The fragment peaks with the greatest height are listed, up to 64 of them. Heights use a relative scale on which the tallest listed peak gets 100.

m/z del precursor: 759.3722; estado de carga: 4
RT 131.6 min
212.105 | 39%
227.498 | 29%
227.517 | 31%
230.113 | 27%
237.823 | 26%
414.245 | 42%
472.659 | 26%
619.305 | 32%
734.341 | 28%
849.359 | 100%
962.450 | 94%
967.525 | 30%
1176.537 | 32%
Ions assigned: y5 at 619.305; y6 +D at 734.341; y7 +D at 849.359; y8 +L at 962.450; y10 +DV at 1176.537
Peptide candidates:
1) RVEPLAQSLGSDFLMDVDVLDDESLDR, 0.60
Measured neutral mass: 3033.460 Da

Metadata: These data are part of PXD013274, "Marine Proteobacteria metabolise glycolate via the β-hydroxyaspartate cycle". The analysed material came from Paracoccus denitrificans PD1222. Recorded for this sample: strain: PD1222; material: cells; time: mid-exponential phase; extract: SDS lysate, tryptic peptides (SP3). The peptides come from proteins digested with trypsin. Recorded on Q Exactive.